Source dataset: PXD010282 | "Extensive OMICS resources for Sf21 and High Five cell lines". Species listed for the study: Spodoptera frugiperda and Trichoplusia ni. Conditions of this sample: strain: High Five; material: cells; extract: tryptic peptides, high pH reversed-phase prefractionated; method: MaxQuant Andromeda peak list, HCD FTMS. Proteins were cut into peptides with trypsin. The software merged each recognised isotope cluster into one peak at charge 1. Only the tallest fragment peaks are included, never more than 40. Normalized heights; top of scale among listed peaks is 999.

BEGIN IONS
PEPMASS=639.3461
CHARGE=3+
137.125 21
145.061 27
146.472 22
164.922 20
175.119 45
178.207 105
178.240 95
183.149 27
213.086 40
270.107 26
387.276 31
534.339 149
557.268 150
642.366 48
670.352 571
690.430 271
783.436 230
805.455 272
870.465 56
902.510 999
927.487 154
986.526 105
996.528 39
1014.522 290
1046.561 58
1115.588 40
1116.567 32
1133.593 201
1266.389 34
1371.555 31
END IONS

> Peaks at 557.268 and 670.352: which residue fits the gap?
A residue mass of 113.084, that of leucine or isoleucine (L/I), matches the observed gap of 113.084.

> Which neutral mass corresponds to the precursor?
1915.016 Da, found by subtracting 1.00728 from the m/z and multiplying the difference by 3.

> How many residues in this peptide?
Residues: 18.

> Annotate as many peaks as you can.
145.06 -> SG internal; 175.12 -> y1; 213.09 -> PD internal; 270.11 -> PDG internal; 534.34 -> y4; 557.27 -> b5; 670.35 -> b6; 690.43 -> y6; 783.44 -> b7; 805.46 -> y7; 870.47 -> b8; 902.51 -> y8; 927.49 -> b9; 986.53 -> a10; 1014.52 -> b10; 1046.56 -> y10; 1115.59 -> y11-H2O; 1116.57 -> y11-NH3; 1133.59 -> y11

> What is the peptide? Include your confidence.
ERAEALLSGSPDGVFLVR, probability 98%

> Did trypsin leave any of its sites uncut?
The peptide has 1, after R2.

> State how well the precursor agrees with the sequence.
The expected m/z is 639.3461, making the error +0.1 ppm.

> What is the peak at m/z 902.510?
The identity of the m/z 902.510 peak is y8: the last 8 residues (PDGVFLVR), charge 1+.